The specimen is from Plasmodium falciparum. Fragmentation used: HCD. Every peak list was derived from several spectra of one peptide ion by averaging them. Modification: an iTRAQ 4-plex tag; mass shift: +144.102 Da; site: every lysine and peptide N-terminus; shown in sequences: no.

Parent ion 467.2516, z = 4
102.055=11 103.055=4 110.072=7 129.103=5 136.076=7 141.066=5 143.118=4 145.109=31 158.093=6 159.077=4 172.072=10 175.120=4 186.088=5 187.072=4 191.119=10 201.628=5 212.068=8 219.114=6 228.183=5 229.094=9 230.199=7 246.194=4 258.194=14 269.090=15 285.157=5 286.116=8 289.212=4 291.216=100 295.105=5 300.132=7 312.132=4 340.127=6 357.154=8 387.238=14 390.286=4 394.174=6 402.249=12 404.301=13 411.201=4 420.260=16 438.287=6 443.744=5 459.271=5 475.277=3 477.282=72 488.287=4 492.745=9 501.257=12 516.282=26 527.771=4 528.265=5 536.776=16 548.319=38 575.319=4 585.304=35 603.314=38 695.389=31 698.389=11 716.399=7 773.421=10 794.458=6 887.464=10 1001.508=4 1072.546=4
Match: IEESLGNNAVFAGEK
Probability correct: 0.99
Next best: none
Molecular formula: C76[13C]6H132N20[15N]2O27
Share of listed intensity explained: 77%
Cleavages seen: 14 of 14
From protein: Enolase (ENO, Q8IJN7)
Protein positions: 426-440
Residues whose order the peaks leave open: none
Assigned peaks: 291.216: y1 | 420.260: y2 | 477.282: y3 | 548.319: y4 | 695.389: y5 | 794.458: y6 | 258.194: b1 | 387.238: b2 | 516.282: b3 | 603.314: b4 | 716.399: b5 | 773.421: b6 | 887.464: b7 | 1001.508: b8 | 1072.546: b9 | 402.249: y2-H2O | 201.628: y2-H2O++ | 459.271: y3-H2O | 585.304: b4-H2O | 698.389: b5-H2O | 230.199: a1 | 488.287: a3 | 575.319: a4 | 158.093: internal-NA-CO | 159.077: internal-GE-CO | 172.072: internal-GN | 186.088: internal-NA | 187.072: internal-GE | 191.119: internal-FA-CO | 219.114: internal-FA | 229.094: internal-NN | 285.157: internal-LGN | 286.116: internal-GNN | 300.132: internal-NNA | 357.154: internal-GNNA | 102.055: Imm-E | 145.109: intact tag